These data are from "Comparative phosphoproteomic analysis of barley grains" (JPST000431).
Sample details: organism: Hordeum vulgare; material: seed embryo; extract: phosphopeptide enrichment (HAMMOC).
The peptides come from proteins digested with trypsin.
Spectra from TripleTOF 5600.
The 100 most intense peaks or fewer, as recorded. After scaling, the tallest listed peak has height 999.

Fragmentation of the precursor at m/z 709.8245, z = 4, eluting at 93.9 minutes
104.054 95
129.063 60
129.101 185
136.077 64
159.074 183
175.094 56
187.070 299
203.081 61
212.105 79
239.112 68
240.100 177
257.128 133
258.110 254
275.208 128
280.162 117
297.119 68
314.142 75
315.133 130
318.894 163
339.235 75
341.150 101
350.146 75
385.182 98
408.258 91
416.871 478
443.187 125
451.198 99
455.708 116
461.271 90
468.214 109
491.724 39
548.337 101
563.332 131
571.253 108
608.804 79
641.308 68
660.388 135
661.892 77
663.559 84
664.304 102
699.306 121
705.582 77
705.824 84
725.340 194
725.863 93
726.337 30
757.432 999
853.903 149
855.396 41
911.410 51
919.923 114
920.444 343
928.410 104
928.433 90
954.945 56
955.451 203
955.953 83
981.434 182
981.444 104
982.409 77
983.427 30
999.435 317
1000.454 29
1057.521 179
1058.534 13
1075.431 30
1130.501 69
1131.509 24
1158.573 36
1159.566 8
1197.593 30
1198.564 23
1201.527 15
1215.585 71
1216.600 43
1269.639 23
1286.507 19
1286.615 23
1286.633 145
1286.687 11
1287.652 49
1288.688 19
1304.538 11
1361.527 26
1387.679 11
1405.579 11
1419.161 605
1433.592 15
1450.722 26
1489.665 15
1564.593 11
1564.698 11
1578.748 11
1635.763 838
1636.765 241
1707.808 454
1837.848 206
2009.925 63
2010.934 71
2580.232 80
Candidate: DAAGQQQQTAMAGEYAGTHGTEATGEKK
Reliability: 99%
Calculated monoisotopic mass: 2835.2730 Da | Share of listed intensity explained: 45% | Bonds covered: 19 of 27 | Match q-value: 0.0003 | Neutral mass: 2835.269 Da
What each peak is: 104.054: M immonium, 129.101: y1-H2O, 136.077: Y immonium, 159.074: a2, 187.070: b2, 239.112: internal TH, 240.100: b3-H2O, 258.110: b3, 275.208: y2, 297.119: b4-H2O, 315.133: b4, 385.182: internal QQQ, 443.187: b5, 461.271: y4, 571.253: b6, 699.306: b7, 705.582: p-NH3^4, 725.340: y14^2, 853.903: y17^2, 928.410: b9, 954.945: y19^2, 981.434: b10-H2O, 982.409: b10-NH3, 999.435: b10, 1057.521: y10, 1058.534: y10 iso1, 1130.501: b11, 1131.509: b11 iso1, 1158.573: y11, 1159.566: y11 iso1, 1197.593: y12-H2O, 1198.564: y12-NH3, 1201.527: b12, 1215.585: y12, 1286.633: y13, 1578.748: y15, 1635.763: y16, 1636.765: y16 iso1, 1837.848: y18, 2009.925: y20, 2010.934: y20 iso1